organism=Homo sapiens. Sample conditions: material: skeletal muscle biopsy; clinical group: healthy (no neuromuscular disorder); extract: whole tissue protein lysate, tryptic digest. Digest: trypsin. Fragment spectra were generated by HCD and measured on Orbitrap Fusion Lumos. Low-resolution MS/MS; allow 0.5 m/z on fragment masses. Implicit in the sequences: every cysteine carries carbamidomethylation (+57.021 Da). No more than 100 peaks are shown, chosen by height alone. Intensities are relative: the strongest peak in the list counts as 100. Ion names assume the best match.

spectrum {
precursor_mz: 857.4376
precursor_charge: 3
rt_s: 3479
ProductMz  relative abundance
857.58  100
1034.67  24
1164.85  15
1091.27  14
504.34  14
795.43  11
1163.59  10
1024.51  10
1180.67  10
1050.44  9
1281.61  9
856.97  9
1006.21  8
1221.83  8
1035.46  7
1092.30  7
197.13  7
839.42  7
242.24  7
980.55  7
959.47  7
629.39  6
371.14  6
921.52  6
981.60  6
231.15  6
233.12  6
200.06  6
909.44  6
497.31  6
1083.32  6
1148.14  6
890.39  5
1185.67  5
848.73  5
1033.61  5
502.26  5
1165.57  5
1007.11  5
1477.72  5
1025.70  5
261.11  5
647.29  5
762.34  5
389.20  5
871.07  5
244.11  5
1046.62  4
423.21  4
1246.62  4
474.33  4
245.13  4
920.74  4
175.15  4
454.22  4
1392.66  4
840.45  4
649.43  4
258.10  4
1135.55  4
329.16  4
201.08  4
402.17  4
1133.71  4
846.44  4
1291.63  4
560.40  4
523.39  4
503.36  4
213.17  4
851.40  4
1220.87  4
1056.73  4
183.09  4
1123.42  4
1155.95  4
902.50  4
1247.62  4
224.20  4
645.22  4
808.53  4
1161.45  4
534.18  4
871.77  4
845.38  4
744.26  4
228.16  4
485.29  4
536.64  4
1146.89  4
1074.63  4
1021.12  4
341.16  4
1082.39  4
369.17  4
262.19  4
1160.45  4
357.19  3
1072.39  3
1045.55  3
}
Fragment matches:
  423.21 y3
  560.40 y4
  845.38 y6
  1045.55 y8
  523.39 y8++
  1160.45 y9
  1477.72 y12
  1006.21 y17++
  1034.67 y18++
  1091.27 y19++
  1164.85 y20++
  242.24 b2
  389.20 b3
  502.26 b4
  258.10 y2-H2O
  224.20 b2-H2O
  485.29 b4-NH3
  851.40 precursor-H2O+++
Proposed peptides: {"KLFIGGLSFETTDDSLREHFEK isolated at M+1": "probable"}
Modified residues: none | Chemical formula: C116H177N29O37 | Monoisotopic mass: 2568.2860 Da | Share of listed intensity explained: 19% | Source protein: Heterogeneous nuclear ribonucleoprotein A3 (HNRNPA3, P51991) | Location: 36-57 | Neutral mass: 2569.291 Da (M+1 peak)